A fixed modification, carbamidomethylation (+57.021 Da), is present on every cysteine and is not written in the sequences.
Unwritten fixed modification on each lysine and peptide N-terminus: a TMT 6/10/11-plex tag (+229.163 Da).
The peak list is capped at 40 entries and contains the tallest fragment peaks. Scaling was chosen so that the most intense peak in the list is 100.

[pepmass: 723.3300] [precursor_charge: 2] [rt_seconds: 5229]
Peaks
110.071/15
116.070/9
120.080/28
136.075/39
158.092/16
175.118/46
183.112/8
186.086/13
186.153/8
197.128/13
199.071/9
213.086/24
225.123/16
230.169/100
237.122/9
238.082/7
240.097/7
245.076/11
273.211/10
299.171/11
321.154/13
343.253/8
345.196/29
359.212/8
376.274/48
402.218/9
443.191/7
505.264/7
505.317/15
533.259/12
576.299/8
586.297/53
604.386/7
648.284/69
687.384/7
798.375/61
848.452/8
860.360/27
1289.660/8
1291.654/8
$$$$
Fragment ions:
230.169,whole tag
648.284,b4
798.375,y6
586.297,y4
175.118,y1
136.075,Imm-Y
345.196,b1
120.080,Imm-F
860.360,b6
213.086,int(DP)
158.092,y1-NH3
321.154,y2-NH3
533.259,b3
402.218,b2
505.264,a3
Candidates, best first:
  DGMDPDFTYR (0.99)
Backbone bonds with an ion: 6 of 9
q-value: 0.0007
Residues the ladder does not order: P5-D6, F7-Y9

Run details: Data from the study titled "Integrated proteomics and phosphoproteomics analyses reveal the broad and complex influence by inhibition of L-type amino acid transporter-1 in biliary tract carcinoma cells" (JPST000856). Species of origin: Homo sapiens. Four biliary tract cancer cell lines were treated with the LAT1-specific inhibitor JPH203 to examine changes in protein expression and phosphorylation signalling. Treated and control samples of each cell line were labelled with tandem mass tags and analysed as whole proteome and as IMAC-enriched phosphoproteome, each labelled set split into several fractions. Enzymatic digestion was performed using trypsin. Spectra were acquired on Q Exactive.